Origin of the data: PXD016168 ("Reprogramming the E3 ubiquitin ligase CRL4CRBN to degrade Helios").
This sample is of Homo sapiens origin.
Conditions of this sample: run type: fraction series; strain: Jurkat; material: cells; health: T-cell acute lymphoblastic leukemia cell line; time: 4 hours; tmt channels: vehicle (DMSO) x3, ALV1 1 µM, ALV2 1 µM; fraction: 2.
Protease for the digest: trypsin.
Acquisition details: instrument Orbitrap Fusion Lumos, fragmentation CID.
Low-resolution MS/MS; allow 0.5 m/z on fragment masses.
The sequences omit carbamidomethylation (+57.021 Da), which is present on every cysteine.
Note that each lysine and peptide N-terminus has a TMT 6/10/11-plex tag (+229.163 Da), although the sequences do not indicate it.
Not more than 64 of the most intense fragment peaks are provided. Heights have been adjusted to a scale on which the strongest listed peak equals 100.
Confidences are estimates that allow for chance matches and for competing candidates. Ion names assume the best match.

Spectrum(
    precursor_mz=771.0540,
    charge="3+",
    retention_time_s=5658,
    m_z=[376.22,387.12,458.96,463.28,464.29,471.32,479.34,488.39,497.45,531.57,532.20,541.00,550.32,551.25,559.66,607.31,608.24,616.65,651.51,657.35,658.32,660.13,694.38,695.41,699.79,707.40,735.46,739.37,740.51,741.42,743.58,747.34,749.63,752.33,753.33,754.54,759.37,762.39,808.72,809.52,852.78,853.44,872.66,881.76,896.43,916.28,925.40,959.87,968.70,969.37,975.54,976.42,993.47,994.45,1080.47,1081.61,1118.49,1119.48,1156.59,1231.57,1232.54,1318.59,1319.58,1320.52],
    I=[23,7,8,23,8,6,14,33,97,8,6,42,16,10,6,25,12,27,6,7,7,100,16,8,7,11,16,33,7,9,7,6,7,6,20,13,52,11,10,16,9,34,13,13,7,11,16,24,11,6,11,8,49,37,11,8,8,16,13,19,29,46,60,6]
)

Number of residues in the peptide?
Length: 18 residues.

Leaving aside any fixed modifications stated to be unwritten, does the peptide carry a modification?
Negative.

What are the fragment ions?
376.22	y1
463.28	y2
550.32	y3
607.31	y4
694.38	y5
896.43	y7
993.47	y8
497.45	y8^2
1080.47	y9
541.00	y9^2
471.32	b2
657.35	b3
1118.49	b8
1231.57	b9
616.65	b9^2
1318.59	b10
660.13	b10^2
752.33	b12^2
852.78	b14^2
881.76	b15^2
925.40	b16^2
968.70	b17^2
809.52	b13^2 or y6
975.54	y8-H2O or a7
464.29	y2+i
608.24	y4+i
695.41	y5+i
994.45	y8+i
1081.61	y9+i

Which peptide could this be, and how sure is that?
{"LQWDGSSDLSPSDSGSSK": "99%"}

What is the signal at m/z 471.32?
Identity of m/z 471.32: b2 - the first 2 residues (LQ), charge 1+.

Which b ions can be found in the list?
b2, b3, b8, b9, b10, b12, b14, b15, b16 and b17.